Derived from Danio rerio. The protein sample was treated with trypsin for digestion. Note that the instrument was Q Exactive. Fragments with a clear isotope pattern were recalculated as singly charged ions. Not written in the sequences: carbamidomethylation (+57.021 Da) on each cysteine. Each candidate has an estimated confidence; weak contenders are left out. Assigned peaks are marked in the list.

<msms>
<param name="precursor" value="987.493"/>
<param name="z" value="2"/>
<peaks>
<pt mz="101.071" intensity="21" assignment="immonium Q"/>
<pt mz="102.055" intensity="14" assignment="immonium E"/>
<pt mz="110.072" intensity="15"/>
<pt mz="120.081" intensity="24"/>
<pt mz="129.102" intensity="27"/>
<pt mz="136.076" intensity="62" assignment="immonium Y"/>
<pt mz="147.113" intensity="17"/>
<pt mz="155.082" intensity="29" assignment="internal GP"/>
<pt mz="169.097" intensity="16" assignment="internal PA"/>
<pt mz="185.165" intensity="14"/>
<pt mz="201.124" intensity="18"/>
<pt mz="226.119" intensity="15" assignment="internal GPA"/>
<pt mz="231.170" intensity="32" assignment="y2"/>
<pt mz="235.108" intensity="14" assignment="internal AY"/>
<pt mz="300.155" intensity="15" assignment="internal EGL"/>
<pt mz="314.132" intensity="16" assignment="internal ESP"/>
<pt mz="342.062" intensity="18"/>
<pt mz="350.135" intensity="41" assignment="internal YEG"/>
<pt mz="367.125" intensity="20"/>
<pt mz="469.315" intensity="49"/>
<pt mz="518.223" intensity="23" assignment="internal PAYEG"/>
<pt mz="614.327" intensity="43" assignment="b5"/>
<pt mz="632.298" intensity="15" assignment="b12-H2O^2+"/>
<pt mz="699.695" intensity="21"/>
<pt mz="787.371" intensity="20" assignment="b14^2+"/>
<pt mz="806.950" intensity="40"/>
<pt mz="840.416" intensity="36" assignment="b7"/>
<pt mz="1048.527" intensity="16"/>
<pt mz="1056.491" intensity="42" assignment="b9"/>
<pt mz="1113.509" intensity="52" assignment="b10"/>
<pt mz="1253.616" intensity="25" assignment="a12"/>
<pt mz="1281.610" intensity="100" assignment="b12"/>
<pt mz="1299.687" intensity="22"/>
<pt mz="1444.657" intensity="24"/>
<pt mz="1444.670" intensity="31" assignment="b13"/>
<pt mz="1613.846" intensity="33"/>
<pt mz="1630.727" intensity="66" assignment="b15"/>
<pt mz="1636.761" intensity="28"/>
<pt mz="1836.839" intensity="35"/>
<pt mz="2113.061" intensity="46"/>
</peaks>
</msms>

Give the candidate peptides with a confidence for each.
LQRESPESEGPAYEGLVL
Est. probability: 0.99

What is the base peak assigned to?
It is b12 at m/z 1281.610: the first 12 residues (LQRESPESEGPA), charge 1+.

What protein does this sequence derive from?
Vacuolar protein sorting-associated protein 35 (vps35, Q6ZM34), residues 814 to 831.

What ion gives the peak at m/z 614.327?
mz=614.327; ion=b5; description=the first 5 residues (LQRES), charge 1+

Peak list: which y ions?
y2.